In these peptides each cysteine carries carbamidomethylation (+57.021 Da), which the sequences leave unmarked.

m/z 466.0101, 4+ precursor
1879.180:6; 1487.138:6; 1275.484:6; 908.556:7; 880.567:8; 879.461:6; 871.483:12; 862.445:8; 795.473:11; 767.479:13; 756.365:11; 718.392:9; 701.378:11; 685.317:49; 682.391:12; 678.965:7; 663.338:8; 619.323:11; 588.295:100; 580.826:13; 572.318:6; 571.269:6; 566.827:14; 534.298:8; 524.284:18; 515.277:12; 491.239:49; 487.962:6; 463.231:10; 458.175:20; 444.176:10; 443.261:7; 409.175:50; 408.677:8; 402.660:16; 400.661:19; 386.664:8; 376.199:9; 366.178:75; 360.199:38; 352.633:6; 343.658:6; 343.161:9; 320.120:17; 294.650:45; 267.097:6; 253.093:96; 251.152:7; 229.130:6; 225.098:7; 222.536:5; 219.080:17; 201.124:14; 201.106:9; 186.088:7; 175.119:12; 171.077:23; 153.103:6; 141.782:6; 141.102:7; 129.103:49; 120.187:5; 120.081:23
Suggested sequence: DHIPVGVGSKGIIPMNAR [0.99]
PTMs: none
Chemical formula: C81H137N25O23S
Calculated monoisotopic mass: 1860.0040 Da
Error: +3.9 ppm
Backbone bonds with an ion: 13 of 17
Source protein: RNA-splicing ligase RtcB homolog (LOC113508025, A0A7E5X325)
Organism: Trichoplusia ni
Stretches of unproven order: D1-H2, V5-G6, G8-S9, N16-A17
Marked peaks:
175.119: y1+
186.088: int(NA)
225.098: a2+
229.130: y2-NH3+
251.152: int(HI)
253.093: b2+
294.650: y5++
360.199: y3+
366.178: b3+
463.231: b4+
491.239: y4+
515.277: b11-H2O++
524.284: b11++
571.269: y5-NH3+
572.318: y11++
580.826: b12++
588.295: y5+
619.323: b6+
701.378: y6+
718.392: b7+
862.445: b9+
871.483: y8+

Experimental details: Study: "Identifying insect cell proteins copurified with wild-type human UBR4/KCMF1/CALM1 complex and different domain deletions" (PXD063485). Sample source (organism): Trichoplusia ni. Experimental condition: strain: High Five cells; material: purified recombinant human UBR4/KCMF1/CALM1 complex with copurified insect proteins; extract: HisTrap affinity and size-exclusion purification. Digestion was done with Asp-N. Acquisition: HCD on Orbitrap Exploris 480.